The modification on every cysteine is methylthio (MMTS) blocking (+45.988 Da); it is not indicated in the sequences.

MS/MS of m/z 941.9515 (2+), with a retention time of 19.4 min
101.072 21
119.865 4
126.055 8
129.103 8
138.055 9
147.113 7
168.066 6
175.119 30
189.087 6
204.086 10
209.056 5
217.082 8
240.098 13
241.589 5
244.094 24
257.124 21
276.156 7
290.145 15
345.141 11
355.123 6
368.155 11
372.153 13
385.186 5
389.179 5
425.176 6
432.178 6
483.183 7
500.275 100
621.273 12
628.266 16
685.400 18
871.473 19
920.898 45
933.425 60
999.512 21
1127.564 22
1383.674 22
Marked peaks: 175.12 [y1 +R], 290.15 [y2 +D], 500.28 [y4 +PI], 685.40 [y6 +GK], 871.47 [y8 +GE], 999.51 [y9 +Q], 1127.56 [y10 +Q], 1383.67 [y12 +QQ], 244.09 [b2 +DQ], 372.15 [b3 +Q], 628.27 [b5 +QQ], 355.12 [b3-NH3], 483.18 [b4-NH3], 933.43 [prec-NH3 2+], 257.12 [QQ internal], 101.07 [imm(Q)]
Peptide matches:
* DQQQQQQQGEGKPIDR (99%)
Modifications: none
Elemental formula: C75H123N27O30
Intensity explained: 68%
Bonds covered: 11 of 15
Cleavage: one end was not made by the enzyme

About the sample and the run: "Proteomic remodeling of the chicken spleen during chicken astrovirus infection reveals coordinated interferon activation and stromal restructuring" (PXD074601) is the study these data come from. The sample material stems from Gallus gallus. Experimental condition: strain: specific-pathogen-free White Leghorn; material: spleen; time: 4 days post-infection. The sample was digested using trypsin. Instrument | Q Exactive.